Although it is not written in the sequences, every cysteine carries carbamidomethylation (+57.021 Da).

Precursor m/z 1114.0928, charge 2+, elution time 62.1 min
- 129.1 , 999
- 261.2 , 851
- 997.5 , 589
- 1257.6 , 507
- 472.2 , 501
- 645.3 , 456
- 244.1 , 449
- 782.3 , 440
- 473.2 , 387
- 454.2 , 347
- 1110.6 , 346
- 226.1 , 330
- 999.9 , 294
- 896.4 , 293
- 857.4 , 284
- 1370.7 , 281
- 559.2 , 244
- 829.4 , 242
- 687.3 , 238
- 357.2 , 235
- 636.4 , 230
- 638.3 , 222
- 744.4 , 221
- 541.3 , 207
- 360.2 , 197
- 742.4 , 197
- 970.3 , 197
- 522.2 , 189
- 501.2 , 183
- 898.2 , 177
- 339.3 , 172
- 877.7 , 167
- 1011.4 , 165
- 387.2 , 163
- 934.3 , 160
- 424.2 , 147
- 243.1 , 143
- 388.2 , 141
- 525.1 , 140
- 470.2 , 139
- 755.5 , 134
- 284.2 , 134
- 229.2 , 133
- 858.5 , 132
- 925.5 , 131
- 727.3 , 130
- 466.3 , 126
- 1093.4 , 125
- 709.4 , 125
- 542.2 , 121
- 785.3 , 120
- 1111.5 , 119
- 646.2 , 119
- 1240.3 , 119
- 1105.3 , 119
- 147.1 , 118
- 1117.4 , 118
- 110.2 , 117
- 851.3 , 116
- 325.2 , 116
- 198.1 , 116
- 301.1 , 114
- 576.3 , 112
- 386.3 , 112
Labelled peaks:
110.2,immonium H
129.1,y1-18
147.1,y1
229.2,b2
243.1,y2-18
244.1,y2-17
261.2,y2
357.2,b3
360.2,y3
454.2,b4-18
472.2,b4
559.2,b5
645.3,y6
646.2,y6 M+1
687.3,b6
727.3,b7-17
742.4,y13^2+
744.4,b7
782.3,y7
829.4,a8
857.4,b8
858.5,b8 M+1
896.4,y8
970.3,b9
997.5,y9
1105.3,p-18^2+
1110.6,y10
1111.5,y10 M+1
1117.4,b10
1257.6,y11
1370.7,y12
Candidate: LDKDSQGLIFLTNHGDLVNK
Probability correct: 99%
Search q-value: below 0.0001; Observed mass: 2226.171 Da; Residues the ladder does not order: L1-D2, G15-L17

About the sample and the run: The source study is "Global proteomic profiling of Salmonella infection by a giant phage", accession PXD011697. The sample was obtained from Salmonella phage SPN3US. Sample details: material: cells; medium: M9CA medium with glucose. Digestion was done with trypsin. Spectrometer: Orbitrap Fusion Lumos. Expect fragment mass errors of up to 0.5 m/z.